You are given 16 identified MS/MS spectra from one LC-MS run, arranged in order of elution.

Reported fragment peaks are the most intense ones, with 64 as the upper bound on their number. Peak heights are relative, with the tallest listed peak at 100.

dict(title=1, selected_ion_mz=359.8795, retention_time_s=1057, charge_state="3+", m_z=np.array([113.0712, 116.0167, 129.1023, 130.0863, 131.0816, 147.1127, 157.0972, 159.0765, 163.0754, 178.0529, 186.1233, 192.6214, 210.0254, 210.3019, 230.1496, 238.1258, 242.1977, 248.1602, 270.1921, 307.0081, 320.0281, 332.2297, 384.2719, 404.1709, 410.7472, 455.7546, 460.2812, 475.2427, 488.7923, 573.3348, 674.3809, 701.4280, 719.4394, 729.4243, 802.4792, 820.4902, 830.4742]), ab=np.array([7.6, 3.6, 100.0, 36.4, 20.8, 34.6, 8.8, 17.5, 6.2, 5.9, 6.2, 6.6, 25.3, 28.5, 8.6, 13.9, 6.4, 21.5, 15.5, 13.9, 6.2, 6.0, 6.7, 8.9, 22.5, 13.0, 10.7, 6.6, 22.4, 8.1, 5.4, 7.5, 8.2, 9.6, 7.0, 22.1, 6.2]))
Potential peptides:
* TGVTTRTITK [99%]
Mods: none
Precursor mass error: -2.1 ppm
Residues the ladder does not order: T5-I8
What each peak is: y1-H2O 129.1023, y1-NH3 130.0863, a2 131.0816, y1 147.1127, int(GV) 157.0972, b2 159.0765, a3 230.1496, y2 248.1602, y7++ 410.7472, y8++ 460.2812, y9++ 488.7923, y6-H2O 701.4280, y6 719.4394, y7-H2O 802.4792, y7 820.4902, b8 830.4742

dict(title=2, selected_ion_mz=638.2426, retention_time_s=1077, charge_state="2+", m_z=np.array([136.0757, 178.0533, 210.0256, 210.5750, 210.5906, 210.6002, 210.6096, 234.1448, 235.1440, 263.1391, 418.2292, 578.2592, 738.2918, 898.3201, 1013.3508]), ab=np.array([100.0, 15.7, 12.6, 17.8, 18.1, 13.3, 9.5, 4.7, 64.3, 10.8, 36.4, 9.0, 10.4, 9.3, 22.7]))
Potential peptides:
* VYDC(+57.02)C(+57.02)C(+57.02)PSSK [99%]
Mods: carbamidomethylation on C4, carbamidomethylation on C5 and carbamidomethylation on C6
Precursor mass error: -1.8 ppm
Residues the ladder does not order: V1-Y2, P7-S8, S9-K10
What each peak is: imm. Y 136.0757, y2 234.1448, a2 235.1440, b2 263.1391, y4 418.2292, y5 578.2592, y6 738.2918, y7 898.3201, y8 1013.3508

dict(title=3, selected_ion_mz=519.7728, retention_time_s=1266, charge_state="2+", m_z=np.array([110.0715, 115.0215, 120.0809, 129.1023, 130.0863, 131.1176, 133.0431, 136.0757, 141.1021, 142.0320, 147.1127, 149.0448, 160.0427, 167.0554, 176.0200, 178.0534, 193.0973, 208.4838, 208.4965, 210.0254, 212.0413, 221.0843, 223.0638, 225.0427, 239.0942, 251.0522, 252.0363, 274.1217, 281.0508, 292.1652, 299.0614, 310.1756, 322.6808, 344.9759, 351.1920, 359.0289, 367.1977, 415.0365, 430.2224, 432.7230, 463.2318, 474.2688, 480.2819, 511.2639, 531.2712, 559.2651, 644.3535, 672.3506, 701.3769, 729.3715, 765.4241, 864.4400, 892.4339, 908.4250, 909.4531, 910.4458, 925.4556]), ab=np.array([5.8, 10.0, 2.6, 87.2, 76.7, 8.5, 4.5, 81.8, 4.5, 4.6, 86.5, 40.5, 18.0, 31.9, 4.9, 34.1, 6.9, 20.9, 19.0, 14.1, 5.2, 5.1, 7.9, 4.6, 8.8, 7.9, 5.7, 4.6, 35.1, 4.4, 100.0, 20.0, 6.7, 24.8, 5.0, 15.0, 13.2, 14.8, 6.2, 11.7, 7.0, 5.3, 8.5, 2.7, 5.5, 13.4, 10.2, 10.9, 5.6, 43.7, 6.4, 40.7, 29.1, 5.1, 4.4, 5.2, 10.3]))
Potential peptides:
* LC(+57.02)RELGYK [99%]
Mods: carbamidomethylation on C2
Precursor mass error: -1.7 ppm
Residues the ladder does not order: none
What each peak is: y1-H2O 129.1023, y1-NH3 130.0863, imm. C(cam) 133.0431, imm. Y 136.0757, y1 147.1127, b2 274.1217, y2-H2O 292.1652, y2 310.1756, y3 367.1977, b3 430.2224, y7++ 463.2318, y4 480.2819, p-NH3++ 511.2639, a4 531.2712, b4 559.2651, a5 644.3535, b5 672.3506, a6 701.3769, b6 729.3715, y6 765.4241, a7 864.4400, b7 892.4339, y7-NH3 908.4250, y7 925.4556

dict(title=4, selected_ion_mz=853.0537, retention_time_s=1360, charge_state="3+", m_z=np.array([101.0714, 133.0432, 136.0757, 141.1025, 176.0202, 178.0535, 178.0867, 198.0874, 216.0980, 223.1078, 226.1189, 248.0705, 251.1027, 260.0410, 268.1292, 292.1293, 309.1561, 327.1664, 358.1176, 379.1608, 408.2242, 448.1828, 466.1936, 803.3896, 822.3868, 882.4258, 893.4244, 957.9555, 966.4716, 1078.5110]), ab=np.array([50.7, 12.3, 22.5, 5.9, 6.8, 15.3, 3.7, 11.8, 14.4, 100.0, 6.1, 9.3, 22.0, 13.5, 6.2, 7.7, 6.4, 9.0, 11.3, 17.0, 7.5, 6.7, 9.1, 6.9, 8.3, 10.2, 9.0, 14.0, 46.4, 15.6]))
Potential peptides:
* SYQSC(+57.02)PAGTVNSQVGQANSSAC(+57.02)RK [90%]
Mods: carbamidomethylation on C5 and carbamidomethylation on C22
Precursor mass error: -2.1 ppm
Residues the ladder does not order: S1-Y2, P6-A7, G8-T9, V10-V14, G15-Q16, N18-K24
What each peak is: imm. Q 101.0714, imm. C(cam) 133.0432, imm. Y 136.0757, int(QS-H2O) 198.0874, int(QS) 216.0980, a2 223.1078, int(PAG) 226.1189, int(SC(+57.02)) 248.0705, b2 251.1027, int(YQ) 292.1293, int(PAGT) 327.1664, b3 379.1608, b4-H2O 448.1828, b4 466.1936, y15++ 803.3896, y7 822.3868, y17++ 882.4258, y8 893.4244, y19-NH3++ 957.9555, y19++ 966.4716, y10 1078.5110

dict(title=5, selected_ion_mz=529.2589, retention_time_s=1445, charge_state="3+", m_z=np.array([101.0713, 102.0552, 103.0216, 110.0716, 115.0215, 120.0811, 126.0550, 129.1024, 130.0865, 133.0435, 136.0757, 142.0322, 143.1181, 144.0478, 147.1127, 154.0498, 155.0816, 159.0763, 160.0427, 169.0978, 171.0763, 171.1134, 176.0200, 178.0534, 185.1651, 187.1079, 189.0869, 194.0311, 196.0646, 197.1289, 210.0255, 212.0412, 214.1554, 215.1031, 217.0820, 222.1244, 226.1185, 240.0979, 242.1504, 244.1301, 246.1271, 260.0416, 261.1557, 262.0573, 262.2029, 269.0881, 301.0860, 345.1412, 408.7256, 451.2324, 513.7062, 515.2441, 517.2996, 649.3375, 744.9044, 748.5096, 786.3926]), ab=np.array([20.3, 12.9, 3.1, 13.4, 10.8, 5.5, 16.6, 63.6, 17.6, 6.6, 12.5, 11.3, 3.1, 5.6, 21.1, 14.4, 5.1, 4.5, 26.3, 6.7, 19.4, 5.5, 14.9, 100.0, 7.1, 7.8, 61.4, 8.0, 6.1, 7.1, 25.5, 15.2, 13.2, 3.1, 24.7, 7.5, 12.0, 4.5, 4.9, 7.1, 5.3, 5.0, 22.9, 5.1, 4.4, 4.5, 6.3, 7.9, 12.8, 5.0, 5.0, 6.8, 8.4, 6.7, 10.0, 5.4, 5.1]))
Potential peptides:
* SEQLVNEHMSAVNK [99%]
Mods: none
Precursor mass error: -1.1 ppm
Residues the ladder does not order: S1-E2, L4-V5, N6-E7, M9-V12
What each peak is: imm. Q 101.0713, imm. E 102.0552, imm. H 110.0716, y1-H2O 129.1024, y1-NH3 130.0865, y1 147.1127, a2 189.0869, b2 217.0820, y2-NH3 244.1301, y2 261.1557, b3 345.1412, y9++ 515.2441, y6 649.3375, y7 786.3926

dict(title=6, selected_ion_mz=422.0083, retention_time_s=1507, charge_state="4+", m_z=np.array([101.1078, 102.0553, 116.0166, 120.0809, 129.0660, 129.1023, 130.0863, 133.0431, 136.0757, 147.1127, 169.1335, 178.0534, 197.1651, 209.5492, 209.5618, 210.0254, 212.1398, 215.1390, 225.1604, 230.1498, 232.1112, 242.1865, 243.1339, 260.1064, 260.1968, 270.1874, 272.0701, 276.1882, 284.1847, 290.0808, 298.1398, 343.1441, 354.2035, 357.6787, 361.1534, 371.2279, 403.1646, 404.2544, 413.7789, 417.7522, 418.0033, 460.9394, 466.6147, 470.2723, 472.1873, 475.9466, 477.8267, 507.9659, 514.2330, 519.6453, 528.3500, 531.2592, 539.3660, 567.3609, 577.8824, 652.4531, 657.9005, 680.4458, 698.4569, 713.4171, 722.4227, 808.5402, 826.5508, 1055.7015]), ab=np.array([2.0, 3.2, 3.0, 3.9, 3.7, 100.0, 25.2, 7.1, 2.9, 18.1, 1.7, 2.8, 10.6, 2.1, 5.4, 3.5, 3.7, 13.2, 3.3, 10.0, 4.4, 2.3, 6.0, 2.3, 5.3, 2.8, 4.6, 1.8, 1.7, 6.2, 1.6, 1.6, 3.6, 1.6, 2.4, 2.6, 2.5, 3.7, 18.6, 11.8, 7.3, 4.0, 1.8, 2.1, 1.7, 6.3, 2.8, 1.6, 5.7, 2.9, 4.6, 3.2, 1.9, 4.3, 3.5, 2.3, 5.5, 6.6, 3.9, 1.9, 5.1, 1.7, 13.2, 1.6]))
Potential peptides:
* KIEC(+57.02)VTKPVRTILK [99%]
Mods: carbamidomethylation on C4
Precursor mass error: -1.7 ppm
Residues the ladder does not order: P8-I12
What each peak is: a1 101.1078, imm. E 102.0553, y1-H2O 129.1023, y1-NH3 130.0863, imm. C(cam) 133.0431, y1 147.1127, b2-NH3 225.1604, b2 242.1865, y2 260.1968, y7+++ 276.1882, int(C(+57.02)VT-H2O) 343.1441, b3-NH3 354.2035, b6-NH3++ 357.6787, int(C(+57.02)VT) 361.1534, b3 371.2279, int(IEC(+57.02)) 403.1646, y7++ 413.7789, p-NH3++++ 417.7522, p-NH3++++ isotope 418.0033, b12+++ 475.9466, y8++ 477.8267, b4-NH3 514.2330, y13+++ 519.6453, y9++ 528.3500, b4 531.2592, int(PVRTI) 567.3609, y10++ 577.8824, y11++ 657.9005, int(PVRTIL) 680.4458, b12++ 713.4171, y12++ 722.4227, y7-H2O 808.5402, y7 826.5508, y9 1055.7015

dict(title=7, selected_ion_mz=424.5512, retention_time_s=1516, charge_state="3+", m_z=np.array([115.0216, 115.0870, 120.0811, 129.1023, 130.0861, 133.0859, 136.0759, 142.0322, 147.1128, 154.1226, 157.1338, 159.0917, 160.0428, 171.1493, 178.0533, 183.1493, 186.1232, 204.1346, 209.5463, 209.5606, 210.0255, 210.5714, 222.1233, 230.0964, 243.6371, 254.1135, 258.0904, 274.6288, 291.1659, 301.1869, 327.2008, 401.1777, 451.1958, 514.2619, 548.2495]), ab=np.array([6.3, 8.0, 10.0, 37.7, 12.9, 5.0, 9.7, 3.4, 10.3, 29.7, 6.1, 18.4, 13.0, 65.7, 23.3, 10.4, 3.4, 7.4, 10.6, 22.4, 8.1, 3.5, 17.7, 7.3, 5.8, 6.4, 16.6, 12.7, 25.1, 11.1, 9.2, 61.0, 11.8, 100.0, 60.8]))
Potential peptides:
* REDIPIPC(+57.02)SGK [99%]
Mods: carbamidomethylation on C8
Precursor mass error: -1.7 ppm
Residues the ladder does not order: R1-D3, P5-I6
What each peak is: y1-H2O 129.1023, y1-NH3 130.0861, y1 147.1128, y2-H2O 186.1232, y2 204.1346, int(PC(+57.02)-CO) 230.0964, int(PC(+57.02)) 258.0904, y5++ 274.6288, y3 291.1659, b3 401.1777, y4 451.1958, b4 514.2619, y5 548.2495

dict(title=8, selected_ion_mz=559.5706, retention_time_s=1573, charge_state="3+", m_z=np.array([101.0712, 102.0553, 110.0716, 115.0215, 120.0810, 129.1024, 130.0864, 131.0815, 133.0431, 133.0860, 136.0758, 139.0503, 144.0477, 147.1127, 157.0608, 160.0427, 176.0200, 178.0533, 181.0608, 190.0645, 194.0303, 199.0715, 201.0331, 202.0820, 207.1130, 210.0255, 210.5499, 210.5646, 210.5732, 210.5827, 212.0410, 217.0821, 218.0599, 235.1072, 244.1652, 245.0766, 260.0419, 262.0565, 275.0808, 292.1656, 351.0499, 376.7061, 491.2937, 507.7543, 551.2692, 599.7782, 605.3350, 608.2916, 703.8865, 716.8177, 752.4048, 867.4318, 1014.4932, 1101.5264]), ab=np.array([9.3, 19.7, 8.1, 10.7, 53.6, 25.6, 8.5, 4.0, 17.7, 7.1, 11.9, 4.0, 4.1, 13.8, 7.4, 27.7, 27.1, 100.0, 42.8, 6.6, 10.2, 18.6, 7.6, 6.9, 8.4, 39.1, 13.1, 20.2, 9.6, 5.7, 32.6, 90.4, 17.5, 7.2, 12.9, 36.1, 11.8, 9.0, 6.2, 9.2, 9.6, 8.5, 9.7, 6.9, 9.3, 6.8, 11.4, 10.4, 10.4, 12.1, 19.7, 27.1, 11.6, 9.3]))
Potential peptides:
* DEGC(+57.02)NSFDFNSRTK [99%]
Mods: carbamidomethylation on C4
Precursor mass error: +0.2 ppm
Residues the ladder does not order: D1-E2, G3-C4, S11-T13
What each peak is: imm. E 102.0553, imm. F 120.0810, y1-H2O 129.1024, y1-NH3 130.0864, imm. C(cam) 133.0431, y1 147.1127, a2 217.0821, b2 245.0766, y6++ 376.7061, y4 491.2937, y8++ 507.7543, y9++ 551.2692, y10-NH3++ 599.7782, y5 605.3350, y10++ 608.2916, y12++ 716.8177, y6 752.4048, y7 867.4318, y8 1014.4932, y9 1101.5264

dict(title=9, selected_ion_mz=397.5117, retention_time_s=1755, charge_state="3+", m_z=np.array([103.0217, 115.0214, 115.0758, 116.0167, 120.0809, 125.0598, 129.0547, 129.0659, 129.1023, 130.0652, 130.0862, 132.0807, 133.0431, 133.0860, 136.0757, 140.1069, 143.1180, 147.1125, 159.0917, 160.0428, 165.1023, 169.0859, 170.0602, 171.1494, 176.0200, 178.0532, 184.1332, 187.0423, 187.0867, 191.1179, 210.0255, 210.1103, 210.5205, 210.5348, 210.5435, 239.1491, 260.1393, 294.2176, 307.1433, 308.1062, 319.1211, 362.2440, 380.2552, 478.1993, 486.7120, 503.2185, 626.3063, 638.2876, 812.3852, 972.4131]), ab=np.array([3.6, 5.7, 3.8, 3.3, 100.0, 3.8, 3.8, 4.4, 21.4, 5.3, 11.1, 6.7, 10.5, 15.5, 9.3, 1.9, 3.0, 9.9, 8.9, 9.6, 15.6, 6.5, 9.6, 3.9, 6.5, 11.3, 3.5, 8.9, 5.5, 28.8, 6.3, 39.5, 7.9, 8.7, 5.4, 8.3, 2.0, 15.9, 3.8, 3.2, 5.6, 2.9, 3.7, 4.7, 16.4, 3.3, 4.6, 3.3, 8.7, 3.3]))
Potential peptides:
* AFC(+57.02)WRYC(+57.02)K [99%]
Mods: carbamidomethylation on C3 and carbamidomethylation on C7
Precursor mass error: -2.4 ppm
Residues the ladder does not order: A1-F2, R5-Y6
What each peak is: imm. F 120.0809, y1-H2O 129.1023, y1-NH3 130.0862, imm. C(cam) 133.0431, imm. Y 136.0757, y1 147.1125, imm. W 159.0917, a2 191.1179, y2 307.1433, int(FC(+57.02)) 308.1062, y6-NH3++ 478.1993, y6++ 486.7120, int(C(+57.02)WR) 503.2185, y4 626.3063, y5 812.3852, y6 972.4131

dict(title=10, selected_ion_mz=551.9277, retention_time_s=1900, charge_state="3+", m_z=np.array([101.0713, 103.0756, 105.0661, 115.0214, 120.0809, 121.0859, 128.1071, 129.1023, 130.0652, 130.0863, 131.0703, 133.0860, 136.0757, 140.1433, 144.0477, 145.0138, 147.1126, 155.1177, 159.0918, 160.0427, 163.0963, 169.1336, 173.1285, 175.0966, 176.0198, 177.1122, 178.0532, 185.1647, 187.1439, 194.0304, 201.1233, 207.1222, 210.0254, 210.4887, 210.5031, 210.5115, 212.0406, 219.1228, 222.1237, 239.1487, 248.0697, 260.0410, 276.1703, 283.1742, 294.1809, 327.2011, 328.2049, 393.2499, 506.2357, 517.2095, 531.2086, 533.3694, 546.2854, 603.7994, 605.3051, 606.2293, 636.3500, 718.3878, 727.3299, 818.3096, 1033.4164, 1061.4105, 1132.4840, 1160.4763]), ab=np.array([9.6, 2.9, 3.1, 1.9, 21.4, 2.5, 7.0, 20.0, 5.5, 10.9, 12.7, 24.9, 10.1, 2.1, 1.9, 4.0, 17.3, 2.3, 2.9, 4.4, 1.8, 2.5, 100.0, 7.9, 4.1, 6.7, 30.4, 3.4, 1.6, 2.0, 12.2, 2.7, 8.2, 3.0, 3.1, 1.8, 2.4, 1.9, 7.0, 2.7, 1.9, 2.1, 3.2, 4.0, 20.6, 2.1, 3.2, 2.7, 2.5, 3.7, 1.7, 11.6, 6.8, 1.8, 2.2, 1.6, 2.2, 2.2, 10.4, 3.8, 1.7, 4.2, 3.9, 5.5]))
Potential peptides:
* TVSC(+57.02)DSRPDGWVFK [99%]
Mods: carbamidomethylation on C4
Precursor mass error: -0.3 ppm
Residues the ladder does not order: T1-V2, S3-C4, S6-D9, G10-W11
What each peak is: imm. F 120.0809, imm. F isotope 121.0859, y1-H2O 129.1023, y1-NH3 130.0863, y1 147.1126, imm. W 159.0918, a2 173.1285, b2 201.1233, int(SC(+57.02)) 248.0697, y2-H2O 276.1703, y2 294.1809, y3 393.2499, y9++ 546.2854, y10++ 603.7994, y5 636.3500, y12++ 727.3299

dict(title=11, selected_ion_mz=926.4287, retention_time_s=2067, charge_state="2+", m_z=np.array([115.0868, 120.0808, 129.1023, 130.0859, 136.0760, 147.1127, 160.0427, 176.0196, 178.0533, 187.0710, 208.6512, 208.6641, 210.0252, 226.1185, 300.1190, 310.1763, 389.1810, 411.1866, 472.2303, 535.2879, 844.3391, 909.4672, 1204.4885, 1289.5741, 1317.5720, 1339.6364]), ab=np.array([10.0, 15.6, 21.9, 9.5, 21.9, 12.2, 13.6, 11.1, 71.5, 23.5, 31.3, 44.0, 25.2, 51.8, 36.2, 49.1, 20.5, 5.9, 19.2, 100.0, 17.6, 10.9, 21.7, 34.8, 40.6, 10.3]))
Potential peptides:
* RWEPC(+57.02)DC(+57.02)SLIPQYK [90%]
Mods: carbamidomethylation on C5 and carbamidomethylation on C7
Precursor mass error: -0.8 ppm
Residues the ladder does not order: R1-E3, P4-D6, C7-L9, P11-Q12
What each peak is: y1-H2O 129.1023, y1-NH3 130.0859, imm. Y 136.0760, y1 147.1127, y2 310.1763, int(PQY) 389.1810, b3 472.2303, y4 535.2879, b6 844.3391, b9 1204.4885, a10 1289.5741, b10 1317.5720

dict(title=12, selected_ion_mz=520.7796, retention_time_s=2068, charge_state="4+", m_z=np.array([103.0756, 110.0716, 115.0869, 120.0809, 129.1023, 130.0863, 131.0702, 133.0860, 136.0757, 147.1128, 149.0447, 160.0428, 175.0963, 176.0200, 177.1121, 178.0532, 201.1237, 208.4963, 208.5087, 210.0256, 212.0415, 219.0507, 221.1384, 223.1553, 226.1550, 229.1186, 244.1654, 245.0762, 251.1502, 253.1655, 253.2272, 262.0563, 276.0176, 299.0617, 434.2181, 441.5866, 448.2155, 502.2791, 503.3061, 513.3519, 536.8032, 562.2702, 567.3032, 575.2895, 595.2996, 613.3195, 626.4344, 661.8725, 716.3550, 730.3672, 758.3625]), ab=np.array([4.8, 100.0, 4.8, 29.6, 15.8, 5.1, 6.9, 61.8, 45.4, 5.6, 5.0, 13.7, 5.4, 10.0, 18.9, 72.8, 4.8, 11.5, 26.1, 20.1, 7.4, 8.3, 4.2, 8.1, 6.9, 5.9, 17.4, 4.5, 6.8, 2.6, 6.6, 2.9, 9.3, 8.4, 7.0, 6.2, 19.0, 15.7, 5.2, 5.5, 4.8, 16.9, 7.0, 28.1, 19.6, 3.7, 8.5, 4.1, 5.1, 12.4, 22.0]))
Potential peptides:
* RGYAFYHLDETTIRIPK [99%]
Mods: none
Precursor mass error: -0.4 ppm
Residues the ladder does not order: R1-F5, E10-T12
What each peak is: imm. H 110.0716, imm. F 120.0809, y1-H2O 129.1023, y1-NH3 130.0863, imm. Y 136.0757, y1 147.1128, int(LD-CO) 201.1237, int(HL-CO) 223.1553, y2-H2O 226.1550, int(LD) 229.1186, y2 244.1654, int(DE) 245.0762, int(HL) 251.1502, y11+++ 441.5866, b7++ 448.2155, y4 513.3519, y9++ 536.8032, b9++ 562.2702, a5 567.3032, b14+++ 575.2895, b5 595.2996, y5 626.4344, y11++ 661.8725, a6 730.3672, b6 758.3625

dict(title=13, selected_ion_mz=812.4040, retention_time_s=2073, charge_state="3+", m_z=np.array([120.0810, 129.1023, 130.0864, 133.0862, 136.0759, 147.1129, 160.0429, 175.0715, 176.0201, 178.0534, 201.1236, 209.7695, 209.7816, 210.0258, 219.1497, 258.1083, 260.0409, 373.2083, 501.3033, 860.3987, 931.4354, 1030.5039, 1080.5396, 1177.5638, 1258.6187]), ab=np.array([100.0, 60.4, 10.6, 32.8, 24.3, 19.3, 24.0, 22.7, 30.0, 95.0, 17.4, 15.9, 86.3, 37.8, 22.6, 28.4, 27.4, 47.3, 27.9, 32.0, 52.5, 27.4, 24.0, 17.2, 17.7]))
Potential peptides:
* SSTPDSVREVTVFVADEDKPEK [90%]
Mods: none
Precursor mass error: +1.6 ppm
Residues the ladder does not order: T3-V12, D16-D18, P20-E21
What each peak is: imm. F 120.0810, y1-H2O 129.1023, y1-NH3 130.0864, y1 147.1129, b2 175.0715, int(VT) 201.1236, b3-H2O 258.1083, y3 373.2083, y4 501.3033, y7 860.3987, y8 931.4354, y9 1030.5039, y10 1177.5638, b12 1258.6187

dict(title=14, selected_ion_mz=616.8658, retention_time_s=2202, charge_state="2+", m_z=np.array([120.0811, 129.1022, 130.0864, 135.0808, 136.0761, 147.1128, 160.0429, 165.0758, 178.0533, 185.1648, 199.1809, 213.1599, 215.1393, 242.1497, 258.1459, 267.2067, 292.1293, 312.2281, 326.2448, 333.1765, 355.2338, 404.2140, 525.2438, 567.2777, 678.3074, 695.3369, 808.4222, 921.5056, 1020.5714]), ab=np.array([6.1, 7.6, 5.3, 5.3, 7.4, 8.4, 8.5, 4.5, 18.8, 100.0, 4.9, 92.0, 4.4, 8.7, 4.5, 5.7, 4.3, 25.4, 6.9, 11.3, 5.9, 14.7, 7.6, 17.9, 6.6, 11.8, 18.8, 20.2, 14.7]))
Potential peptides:
* VLVLIQYAGEK [99%]
Mods: none
Precursor mass error: -0.5 ppm
Residues the ladder does not order: V1-L2, G9-E10
What each peak is: y1-H2O 129.1022, y1-NH3 130.0864, imm. Y 136.0761, y1 147.1128, a2 185.1648, b2 213.1599, int(IQ) 242.1497, y2-H2O 258.1459, int(QY) 292.1293, b3 312.2281, int(LVL) 326.2448, y3 333.1765, int(LIQ) 355.2338, y4 404.2140, y5 567.2777, y6-NH3 678.3074, y6 695.3369, y7 808.4222, y8 921.5056, y9 1020.5714

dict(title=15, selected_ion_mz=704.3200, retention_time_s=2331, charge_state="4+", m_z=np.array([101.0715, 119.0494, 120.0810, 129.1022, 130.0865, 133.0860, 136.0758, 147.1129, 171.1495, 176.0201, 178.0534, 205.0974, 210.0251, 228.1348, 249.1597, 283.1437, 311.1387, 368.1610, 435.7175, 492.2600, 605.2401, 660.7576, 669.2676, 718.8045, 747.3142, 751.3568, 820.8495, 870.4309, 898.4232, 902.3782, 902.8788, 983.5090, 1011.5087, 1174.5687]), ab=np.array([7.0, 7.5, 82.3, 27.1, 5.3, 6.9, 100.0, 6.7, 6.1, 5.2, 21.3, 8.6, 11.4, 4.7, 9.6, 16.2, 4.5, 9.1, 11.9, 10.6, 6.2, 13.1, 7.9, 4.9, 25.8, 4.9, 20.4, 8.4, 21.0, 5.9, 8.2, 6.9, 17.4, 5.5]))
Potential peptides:
* TC(+57.02)RLYGFLYFGVQNGDEC(+57.02)RC(+57.02)GNK [90%]
Mods: carbamidomethylation on C2, carbamidomethylation on C18 and carbamidomethylation on C20
Precursor mass error: +1.3 ppm
Residues the ladder does not order: T1-G6, N14-N22
What each peak is: imm. Q 101.0715, imm. F 120.0810, y1-H2O 129.1022, y1-NH3 130.0865, imm. Y 136.0758, y1 147.1129, int(GF) 205.0974, int(VQ) 228.1348, int(YF-CO) 283.1437, int(YF) 311.1387, int(YGF) 368.1610, y10++ 605.2401, y11-NH3++ 660.7576, y11++ 669.2676, y12++ 718.8045, y13++ 747.3142, b6 751.3568, y14++ 820.8495, a7 870.4309, b7 898.4232, y15++ 902.3782, y15++ isotope 902.8788, a8 983.5090, b8 1011.5087, b9 1174.5687

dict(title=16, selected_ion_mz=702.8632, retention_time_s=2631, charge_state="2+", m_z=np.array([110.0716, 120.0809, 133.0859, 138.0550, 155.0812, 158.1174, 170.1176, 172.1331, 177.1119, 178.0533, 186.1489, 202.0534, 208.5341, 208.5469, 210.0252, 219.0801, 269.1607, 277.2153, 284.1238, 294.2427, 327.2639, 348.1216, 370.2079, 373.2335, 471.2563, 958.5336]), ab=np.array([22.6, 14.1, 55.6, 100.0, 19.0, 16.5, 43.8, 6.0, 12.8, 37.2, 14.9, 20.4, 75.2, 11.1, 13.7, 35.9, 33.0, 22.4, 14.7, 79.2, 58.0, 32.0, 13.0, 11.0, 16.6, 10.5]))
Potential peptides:
* AM(+15.99)EVFNLLTTHI [99%]
Mods: oxidation on M2
Precursor mass error: -0.0 ppm
Residues the ladder does not order: A1-M2, F5-L8, H11-I12
What each peak is: imm. H 110.0716, imm. F 120.0809, b2-CH4SO 155.0812, b2 219.0801, y2 269.1607, b3-CH4SO 284.1238, b3 348.1216, y3 370.2079, y4 471.2563, y8 958.5336

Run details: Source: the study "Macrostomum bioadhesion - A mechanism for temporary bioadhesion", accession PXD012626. Origin (species): Macrostomum lignano. The study identifies the proteins behind temporary adhesion in the flatworm Macrostomum lignano. Adhesive footprints from intact and tail-amputated worms, deglycosylated tail tissue, and lectin PNA pull-downs with blocked-lectin controls were analysed by LC-MS/MS after digestion with different proteases. Recorded for this sample: strain: DV1; material: adhesive footprints. Enzyme used for proteolysis: trypsin. Spectra were recorded on Q Exactive using HCD fragmentation.